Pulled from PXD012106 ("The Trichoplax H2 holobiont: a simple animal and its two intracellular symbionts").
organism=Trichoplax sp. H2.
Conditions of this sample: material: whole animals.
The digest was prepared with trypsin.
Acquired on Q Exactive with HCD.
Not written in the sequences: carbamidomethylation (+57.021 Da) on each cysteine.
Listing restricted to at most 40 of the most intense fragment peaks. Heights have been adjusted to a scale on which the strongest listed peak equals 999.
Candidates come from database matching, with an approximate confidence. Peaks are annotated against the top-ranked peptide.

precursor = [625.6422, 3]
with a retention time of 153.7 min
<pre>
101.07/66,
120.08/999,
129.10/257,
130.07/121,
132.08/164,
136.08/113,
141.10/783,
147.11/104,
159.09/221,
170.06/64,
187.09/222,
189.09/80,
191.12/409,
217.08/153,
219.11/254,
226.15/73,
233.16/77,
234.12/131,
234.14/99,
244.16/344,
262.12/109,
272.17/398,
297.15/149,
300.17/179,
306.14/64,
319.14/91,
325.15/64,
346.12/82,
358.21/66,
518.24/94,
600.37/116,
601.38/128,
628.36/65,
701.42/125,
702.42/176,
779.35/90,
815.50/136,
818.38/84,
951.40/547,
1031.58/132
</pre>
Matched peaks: 147.11 y1 +K | 244.16 y2 +P | 129.10 y1-18 | 226.15 y2-18 | 325.15 b4-18 | 101.07 immonium Q | 120.08 immonium F | 136.08 immonium Y
Best candidate: EGGVFYQEKDTYLTPK [possible]
Neutral mass: 1873.905 Da
Further peaks fit a co-eluting peptide: LWGDNFCNPK, 2+, precursor 625.78. Ions: 300.17 b2 | 358.21 y3 | 518.24 y4 | 779.35 y6 | 951.40 y8